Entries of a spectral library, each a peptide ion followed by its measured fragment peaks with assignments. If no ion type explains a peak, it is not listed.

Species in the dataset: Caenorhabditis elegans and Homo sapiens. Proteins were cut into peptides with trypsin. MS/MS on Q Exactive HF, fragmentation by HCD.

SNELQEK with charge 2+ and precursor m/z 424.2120
60.045 559 a1
84.045 157 imm E-H2O
84.081 779 imm K-NH3
86.097 521 imm L/I
87.056 309 imm N
101.072 225 imm Q
101.108 44 imm K
102.056 150 imm E
129.102 811 y1-H2O
130.087 519 y1-NH3
147.113 999 y1
174.088 82 a2
185.056 337 b2-NH3
202.082 480 b2
258.145 370 y2-H2O
276.155 234 y2
314.099 180 b3-NH3
331.126 76 b3
353.182 75 internal ELQ-H2O
371.194 63 internal ELQ
386.204 266 y3-H2O
387.188 401 y3-NH3
404.215 181 y3
517.297 206 y4
628.330 99 y5-H2O
646.341 164 y5
743.354 56 y6-NH3
Estimated probability: 0.99

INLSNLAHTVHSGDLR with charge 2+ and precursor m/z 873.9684
157.134 39 internal LA-CO
158.093 37 y1-NH3
175.119 293 y1
183.113 74 internal LS-H2O
185.129 45 internal LA
200.139 61 a2
201.123 59 internal LS
202.083 45 internal SN
211.108 40 b2-NH3
228.134 428 b2
288.203 999 y2
297.157 58 internal NLS-H2O
315.166 94 internal NLS
341.218 88 b3
386.202 36 y3-NH3
460.249 40 y4
511.266 79 y9^2
524.288 36 b5-H2O
525.267 40 b5-NH3
542.293 63 b5
546.782 35 y10^2
547.285 115 y5
660.341 68 y12^2
684.346 234 y6
703.866 96 y13^2
760.410 75 y14^2
783.415 136 y7
817.424 69 y15^2
835.477 40 a8
863.478 102 b8
864.962 101 parent-H2O^2
865.460 122 parent-NH3^2
884.462 262 y8
964.517 53 b9
1003.508 35 y9-H2O
1021.520 362 y9
1092.553 333 y10
1200.636 46 b11
1205.640 106 y11
1287.679 38 b12
1319.682 55 y12
1406.712 106 y13
1459.724 122 b14
Estimated probability: 0.99

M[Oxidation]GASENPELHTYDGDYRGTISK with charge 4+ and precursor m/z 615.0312
205.064 395 b2
212.104 246 b3-CH4SO
216.099 104 internal GAS
234.145 172 y2
276.101 199 b3
412.735 999 y7^2
498.762 95 y9^2
504.907 94 y13^3
542.223 148 b6-CH4SO
617.965 112 y16^3
618.296 160 y16^3 isotope
637.809 82 y11^2
688.323 148 y12^2
747.850 147 y13-H2O^2
756.856 194 y13^2
757.358 197 y13^2 isotope
813.397 191 y14^2
824.457 135 y7
917.440 108 y16-H2O^2
926.434 167 y16^2
945.407 99 b9
983.458 97 y17^2
996.498 85 y9
1111.525 113 y10
1274.597 89 y11
1375.634 129 y12
Estimated probability: 0.99

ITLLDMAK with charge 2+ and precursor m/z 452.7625
74.061 21 imm T
84.081 140 imm K-NH3
86.097 999 imm L/I
104.053 17 imm M
129.102 392 y1-H2O
130.086 119 y1-NH3
147.113 242 y1
187.144 172 a2
197.129 86 b2-H2O
200.140 38 y2-H2O
201.123 28 y2-NH3
215.139 113 b2
218.150 55 y2
310.213 17 b3-H2O
318.114 18 internal DMA
342.204 48 internal LLD
349.191 40 y3
464.216 49 y4
577.299 45 y5
690.390 62 y6
791.433 56 y7
Estimated probability: 0.99

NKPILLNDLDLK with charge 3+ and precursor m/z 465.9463
129.102 358 y1-H2O
130.087 146 y1-NH3
147.113 306 y1
226.118 82 b2-NH3
242.186 36 y2-H2O
243.147 999 b2
260.197 320 y2
324.228 197 internal PIL
339.239 98 internal KPI
343.161 100 internal LND
344.143 93 internal DLD
375.224 125 y3
397.250 53 b7^2
436.256 90 b4-NH3
452.323 36 internal KPIL
453.282 203 b4
458.189 123 internal NDLD
488.310 94 y4
549.338 79 b5-NH3
566.369 183 b5
603.335 72 y5
700.347 66 y6-NH3
717.378 210 y6
830.462 73 y7
Estimated probability: 0.99

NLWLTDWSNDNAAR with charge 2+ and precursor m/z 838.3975
159.092 999 imm W
175.119 301 y1
200.140 667 a2
228.134 408 b2
246.156 59 y2
300.169 120 y3-NH3
317.193 45 y3
414.214 545 b3
431.236 229 y4
660.305 67 y6
747.340 243 y7
933.418 352 y8
1048.447 218 y9
1132.462 45 y10-NH3
1149.494 480 y10
1244.570 44 y11-H2O
1262.575 328 y11
1448.661 131 y12
Estimated probability: 0.99